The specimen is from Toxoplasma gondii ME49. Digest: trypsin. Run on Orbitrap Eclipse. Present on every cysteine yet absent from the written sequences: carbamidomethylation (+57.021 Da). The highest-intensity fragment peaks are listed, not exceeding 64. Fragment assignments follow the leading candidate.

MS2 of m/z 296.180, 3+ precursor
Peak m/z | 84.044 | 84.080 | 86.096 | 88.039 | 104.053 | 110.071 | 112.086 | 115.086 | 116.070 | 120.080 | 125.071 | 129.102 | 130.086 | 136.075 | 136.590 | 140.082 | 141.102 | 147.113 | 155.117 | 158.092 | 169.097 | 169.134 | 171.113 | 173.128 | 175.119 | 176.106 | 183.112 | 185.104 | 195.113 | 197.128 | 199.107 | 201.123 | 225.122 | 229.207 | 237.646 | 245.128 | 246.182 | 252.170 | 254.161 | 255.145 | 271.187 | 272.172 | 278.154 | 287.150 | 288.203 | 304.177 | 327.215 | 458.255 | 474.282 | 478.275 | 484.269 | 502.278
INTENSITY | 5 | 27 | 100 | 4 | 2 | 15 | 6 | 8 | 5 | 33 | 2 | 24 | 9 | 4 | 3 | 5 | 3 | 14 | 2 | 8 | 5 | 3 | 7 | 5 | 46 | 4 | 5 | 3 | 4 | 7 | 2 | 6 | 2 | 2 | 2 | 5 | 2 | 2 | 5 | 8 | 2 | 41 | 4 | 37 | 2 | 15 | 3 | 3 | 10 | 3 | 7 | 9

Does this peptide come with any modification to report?
The answer is no.

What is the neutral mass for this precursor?
Multiplying (m/z − 1.00728) by 3 gives a neutral mass of 885.518 Da.

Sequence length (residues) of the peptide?
Number of residues: 7.

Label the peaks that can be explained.
| m/z | ion |
|---|---|
| 175.12 | y1 +R |
| 272.17 | y2 +P |
| 136.59 | y2^2+ |
| 304.18 | b2 +FR |
| 502.28 | b4 +PT |
| 158.09 | y1-NH3 |
| 254.16 | y2-H2O |
| 255.15 | y2-NH3 |
| 287.15 | b2-NH3 |
| 484.27 | b4-H2O |
| 474.28 | a4 |
| 171.11 | int(PT-CO) |
| 199.11 | int(PT) |
| 86.10 | immonium L/I |
| 112.09 | immonium R-NH3 |
| 120.08 | immonium F |

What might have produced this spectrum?
FRPTIPR
Probability correct: 0.95

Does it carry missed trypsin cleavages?
No missed cleavages.

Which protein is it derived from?
protein-tyrosine-phosphatase (TGME49_268770, S8EXR4), residues 290 to 296.

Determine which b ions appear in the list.
b2 and b4.

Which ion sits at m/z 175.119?
m/z 175.119 is assigned as y1, that is, the last residue (R), charge 1+.